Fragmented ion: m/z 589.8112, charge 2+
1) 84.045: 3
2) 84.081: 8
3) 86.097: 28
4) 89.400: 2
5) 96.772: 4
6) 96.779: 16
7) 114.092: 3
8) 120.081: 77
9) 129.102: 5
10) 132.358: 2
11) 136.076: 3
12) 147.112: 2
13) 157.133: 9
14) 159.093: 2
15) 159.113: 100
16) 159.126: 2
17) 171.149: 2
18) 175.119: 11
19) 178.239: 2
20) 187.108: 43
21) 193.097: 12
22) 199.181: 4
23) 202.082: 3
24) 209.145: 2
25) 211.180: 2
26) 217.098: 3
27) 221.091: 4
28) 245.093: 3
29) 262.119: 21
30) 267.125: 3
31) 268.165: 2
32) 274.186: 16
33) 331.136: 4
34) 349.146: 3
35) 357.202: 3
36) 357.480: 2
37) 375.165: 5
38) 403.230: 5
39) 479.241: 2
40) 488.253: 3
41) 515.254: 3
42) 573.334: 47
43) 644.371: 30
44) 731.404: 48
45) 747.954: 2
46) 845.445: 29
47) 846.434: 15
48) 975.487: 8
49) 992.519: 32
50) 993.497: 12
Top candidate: SVFNSAGLEVR
Assignment confidence: 99%
Other possibilities: none close
Monoisotopic mass: 1177.6091 Da | Precursor error: -1.1 ppm | Bonds covered: 8 of 10 | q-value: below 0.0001 | Source protein: Aspartate aminotransferase (aspC, P00509) | Location: 135-145 | Species: Escherichia coli | Observed mass: 1177.608 Da
Matched peaks: 84.045 [imm(E-H2O)], 86.097 [imm(L/I)], 120.081 [imm(F)], 159.113 [a2], 175.119 [y1], 187.108 [b2], 202.082 [int(NS)], 262.119 [int(FN)], 274.186 [y2], 357.202 [y7-H2O++], 403.230 [y3], 573.334 [y5], 644.371 [y6], 731.404 [y7], 845.445 [y8], 975.487 [y9-NH3], 992.519 [y9]

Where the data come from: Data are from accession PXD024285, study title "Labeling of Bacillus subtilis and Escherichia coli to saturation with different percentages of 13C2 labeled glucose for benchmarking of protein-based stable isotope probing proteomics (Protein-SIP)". Species listed for the study: Escherichia coli and Bacillus subtilis subsp. subtilis 6051-HGW. Cell pellets lysed in SDS/DTT buffer at 95 °C, FASP tryptic digestion; 400-800 ng peptides on C18 precolumn and 50 cm PepMap C18 column, 140 min gradient, Q Exactive Plus, MS1 resolution 70,000, data-dependent MS/MS. Conditions of this sample: strain: K12; material: cells; medium: M9 minimal medium with glucose; treatment: glucose-2-13C labeling; dose: 0% 13C2 glucose (natural abundance). The protease here was trypsin. Note that the data were acquired on Q Exactive Plus with HCD fragmentation.